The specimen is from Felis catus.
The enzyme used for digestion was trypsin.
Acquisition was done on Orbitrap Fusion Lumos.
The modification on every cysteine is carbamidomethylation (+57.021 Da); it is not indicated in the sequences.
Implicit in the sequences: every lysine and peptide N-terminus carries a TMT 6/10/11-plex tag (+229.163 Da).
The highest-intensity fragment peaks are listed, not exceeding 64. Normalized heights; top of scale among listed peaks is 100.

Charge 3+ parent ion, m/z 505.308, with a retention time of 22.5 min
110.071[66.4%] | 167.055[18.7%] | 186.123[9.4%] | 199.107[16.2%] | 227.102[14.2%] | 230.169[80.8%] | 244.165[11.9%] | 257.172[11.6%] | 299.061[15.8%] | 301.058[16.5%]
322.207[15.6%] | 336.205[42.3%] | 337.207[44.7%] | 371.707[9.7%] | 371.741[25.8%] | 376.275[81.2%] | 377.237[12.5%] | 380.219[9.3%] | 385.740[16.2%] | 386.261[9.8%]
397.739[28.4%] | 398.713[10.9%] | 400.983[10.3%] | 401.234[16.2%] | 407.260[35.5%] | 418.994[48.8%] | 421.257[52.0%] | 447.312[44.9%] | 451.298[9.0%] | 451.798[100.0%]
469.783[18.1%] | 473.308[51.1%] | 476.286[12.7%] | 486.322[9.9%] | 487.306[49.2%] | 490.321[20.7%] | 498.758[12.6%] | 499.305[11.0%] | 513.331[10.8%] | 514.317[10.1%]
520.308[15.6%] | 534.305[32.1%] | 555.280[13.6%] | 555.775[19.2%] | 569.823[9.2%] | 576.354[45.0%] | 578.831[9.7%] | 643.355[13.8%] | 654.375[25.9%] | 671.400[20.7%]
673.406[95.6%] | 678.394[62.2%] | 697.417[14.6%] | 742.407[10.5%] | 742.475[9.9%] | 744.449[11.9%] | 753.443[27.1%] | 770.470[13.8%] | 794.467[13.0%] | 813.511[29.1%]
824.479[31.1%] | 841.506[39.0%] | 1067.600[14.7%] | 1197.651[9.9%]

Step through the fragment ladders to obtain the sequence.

Converting the precursor at m/z 505.308 (3+) to neutral mass gives 1512.902 Da.

y ladder from the C-terminus, baseline water + proton = 19.018:
y1 376.275: +357.257 = K(+229.16)
y2 447.312: +71.037 = A
y3 576.354: +129.042 = E
y4 673.406: +97.052 = P
y5 744.449: +71.043 = A
Remainder from the last y ion to MH+: 769.46 = an unassigned stretch

b series from the N-terminal end, starting value H+ (1.007):
b? 671.400: +670.393 = an unassigned stretch
b? 770.470: +99.070 = V
b? 841.506: +71.036 = A
b? 1067.600: +226.094 = maybe E + P; order not shown
MH+ minus water minus the last b ion: 428.30 = maybe A + K(+229.16); order not shown

Putting the steps together: <gap 670.393>VAPEAK. This is not a full sequence.

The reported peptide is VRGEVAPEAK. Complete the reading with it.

(tmt)-VRGE accounts for the 670.393 gap (calc. 670.397).
The peptide's calculated mass is 1512.903 Da.

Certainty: 0.98
What each peak is:
  376.275 y(1)+
  447.312 y(2)+
  576.354 y(3)+
  673.406 y(4)+
  337.207 y(4)++
  744.449 y(5)+
  671.400 b(4)+
  336.205 b(4)++
  770.470 b(5)+
  385.740 b(5)++
  841.506 b(6)+
  421.257 b(6)++
  469.783 b(7)++
  1067.600 b(8)+
  534.305 b(8)++
  569.823 b(9)++
  654.375 b(4)-NH3+
  753.443 b(5)-NH3+
  824.479 b(6)-NH3+
  742.475 a(5)+
  813.511 a(6)+
  499.305 prec-H2O+++
  199.107 internal-PE-CO
  227.102 internal-PE
  230.169 whole tag